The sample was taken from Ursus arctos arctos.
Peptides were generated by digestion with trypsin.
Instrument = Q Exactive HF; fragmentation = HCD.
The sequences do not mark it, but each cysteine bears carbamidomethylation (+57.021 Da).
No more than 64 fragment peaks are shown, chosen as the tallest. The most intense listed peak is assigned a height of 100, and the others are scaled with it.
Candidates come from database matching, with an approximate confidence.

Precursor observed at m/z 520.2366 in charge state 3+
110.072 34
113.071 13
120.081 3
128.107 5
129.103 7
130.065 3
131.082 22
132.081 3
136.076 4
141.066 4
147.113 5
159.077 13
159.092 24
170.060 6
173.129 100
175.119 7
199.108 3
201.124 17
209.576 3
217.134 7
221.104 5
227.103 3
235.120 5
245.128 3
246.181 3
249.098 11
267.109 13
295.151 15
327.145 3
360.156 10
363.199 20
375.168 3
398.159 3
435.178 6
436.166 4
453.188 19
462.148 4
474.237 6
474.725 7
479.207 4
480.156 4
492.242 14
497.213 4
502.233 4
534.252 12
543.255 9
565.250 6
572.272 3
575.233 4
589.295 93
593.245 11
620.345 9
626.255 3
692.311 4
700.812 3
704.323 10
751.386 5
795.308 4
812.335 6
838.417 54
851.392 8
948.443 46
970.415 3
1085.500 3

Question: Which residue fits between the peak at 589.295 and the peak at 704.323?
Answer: Measured gap 115.028 versus residue mass 115.027: a match to aspartate (D).

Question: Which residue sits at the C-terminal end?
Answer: Arginine [R].

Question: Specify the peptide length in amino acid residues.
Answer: It contains 13 residues.

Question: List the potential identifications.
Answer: GTWEHPFDPESTR
Estimated confidence: secure, 99%
Also possible: nothing close

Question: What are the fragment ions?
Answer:
110.072 → H immonium
120.081 → F immonium
131.082 → a2
141.066 → b2-H2O
159.077 → b2
159.092 → W immonium
175.119 → y1
199.108 → PE-CO internal
217.134 → PF-CO internal
227.103 → PE internal
235.120 → HP internal
245.128 → PF internal
249.098 → EH-H2O internal
267.109 → EH internal
295.151 → y5(2+)
327.145 → b3-H2O
360.156 → PFD internal
363.199 → y3
435.178 → WEH-H2O internal
453.188 → WEH internal
474.725 → y8(2+)
492.242 → y4
497.213 → HPFD internal
534.252 → y9-H2O(2+)
543.255 → y9(2+)
572.272 → y5-NH3
589.295 → y5
593.245 → b5-H2O
700.812 → y11(2+)
704.323 → y6
851.392 → y7
948.443 → y8
970.415 → b8
1085.500 → y9

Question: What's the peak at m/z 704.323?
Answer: Assignment for m/z 704.323: y6, i.e. the last 6 residues (DPESTR), charge 1+.

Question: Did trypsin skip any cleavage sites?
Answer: No site was missed.

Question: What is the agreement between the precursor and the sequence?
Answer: m/z (calc) = 520.2355; error = +2.0 ppm.